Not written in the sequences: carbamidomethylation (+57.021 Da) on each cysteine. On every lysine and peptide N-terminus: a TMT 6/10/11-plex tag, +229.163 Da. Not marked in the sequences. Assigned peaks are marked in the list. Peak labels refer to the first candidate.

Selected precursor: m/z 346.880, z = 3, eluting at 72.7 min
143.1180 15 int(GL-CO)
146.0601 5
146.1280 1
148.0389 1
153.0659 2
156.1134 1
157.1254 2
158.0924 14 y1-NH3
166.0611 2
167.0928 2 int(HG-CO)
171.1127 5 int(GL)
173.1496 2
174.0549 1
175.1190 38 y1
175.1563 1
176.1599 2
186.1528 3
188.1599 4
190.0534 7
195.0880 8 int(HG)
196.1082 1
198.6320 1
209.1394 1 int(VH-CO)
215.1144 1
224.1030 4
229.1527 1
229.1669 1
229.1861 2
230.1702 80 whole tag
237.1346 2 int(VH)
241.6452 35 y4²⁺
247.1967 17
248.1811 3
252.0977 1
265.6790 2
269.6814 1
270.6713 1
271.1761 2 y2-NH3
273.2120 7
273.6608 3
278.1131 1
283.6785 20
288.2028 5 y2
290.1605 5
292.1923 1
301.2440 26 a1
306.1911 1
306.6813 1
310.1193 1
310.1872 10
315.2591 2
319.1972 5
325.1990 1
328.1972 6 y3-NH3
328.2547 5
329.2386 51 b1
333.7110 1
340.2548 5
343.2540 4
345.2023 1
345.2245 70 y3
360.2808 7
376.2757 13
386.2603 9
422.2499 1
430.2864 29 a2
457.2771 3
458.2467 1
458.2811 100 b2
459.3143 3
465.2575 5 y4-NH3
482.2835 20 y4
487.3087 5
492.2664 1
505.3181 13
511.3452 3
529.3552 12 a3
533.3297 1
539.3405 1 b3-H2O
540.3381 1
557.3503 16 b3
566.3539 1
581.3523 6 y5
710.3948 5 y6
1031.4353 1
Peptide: VEVHGLR
Estimated probability: 99%
Close rivals: none
PTMs: only the fixed ones
Monoisotopic mass: 1037.6185 Da
Backbone bonds with an ion: 6 of 6
Source protein: WD repeat-containing protein 81 (WDR81, Q562E7)
Position in protein: 105-111

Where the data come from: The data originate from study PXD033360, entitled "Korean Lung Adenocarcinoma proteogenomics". In terms of species, the sample is from Homo sapiens. The digesting enzyme was trypsin. These are HCD spectra acquired on Q Exactive.